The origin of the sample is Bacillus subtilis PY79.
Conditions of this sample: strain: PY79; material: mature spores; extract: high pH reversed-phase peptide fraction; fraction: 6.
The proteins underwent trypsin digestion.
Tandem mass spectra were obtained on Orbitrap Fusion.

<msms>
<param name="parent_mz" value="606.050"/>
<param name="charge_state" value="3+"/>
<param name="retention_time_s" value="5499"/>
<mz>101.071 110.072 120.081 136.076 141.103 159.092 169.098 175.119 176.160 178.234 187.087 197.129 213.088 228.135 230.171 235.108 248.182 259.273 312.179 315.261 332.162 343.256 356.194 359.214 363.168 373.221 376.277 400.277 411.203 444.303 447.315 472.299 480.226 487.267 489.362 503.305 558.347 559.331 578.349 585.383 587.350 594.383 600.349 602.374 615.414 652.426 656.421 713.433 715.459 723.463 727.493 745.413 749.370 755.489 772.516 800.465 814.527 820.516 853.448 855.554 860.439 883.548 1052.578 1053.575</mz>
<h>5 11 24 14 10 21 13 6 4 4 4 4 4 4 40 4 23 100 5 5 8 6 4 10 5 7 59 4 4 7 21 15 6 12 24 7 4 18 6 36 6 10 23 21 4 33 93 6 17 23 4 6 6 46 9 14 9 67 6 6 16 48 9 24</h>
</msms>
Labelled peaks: 376.28 [y(1) +K[TMT6plex]] | 489.36 [y(2) +I] | 652.43 [y(3) +Y] | 723.46 [y(4) +A] | 820.52 [y(5) +P] | 359.21 [b(1) +[TMT6plex]-E] | 472.30 [b(2) +I] | 585.38 [b(3) +L] | 656.42 [b(4) +A] | 755.49 [b(5) +V] | 883.55 [b(6) +Q] | 444.30 [a(2)] | 727.49 [a(5)] | 855.55 [a(6)] | 141.10 [PA-28 internal] | 169.10 [PA internal] | 228.14 [VQ internal] | 235.11 [AY internal] | 332.16 [PAY internal] | 101.07 [immonium Q] | 136.08 [immonium Y] | 230.17 [cleaved tag]
Proposed peptides: {"[TMT6plex]-EILAVQIPAYIK[TMT6plex]": "confident, 99%"}
Chemical formula: C81[13C]8H148N16[15N]2O21; Monoisotopic mass: 1815.1276 Da; Bond coverage: 11 of 11; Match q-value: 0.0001; Protein match: UPF0157 protein YqkA (yqkA, P54564); Taxon: Bacillus subtilis; Measured neutral mass: 1815.128 Da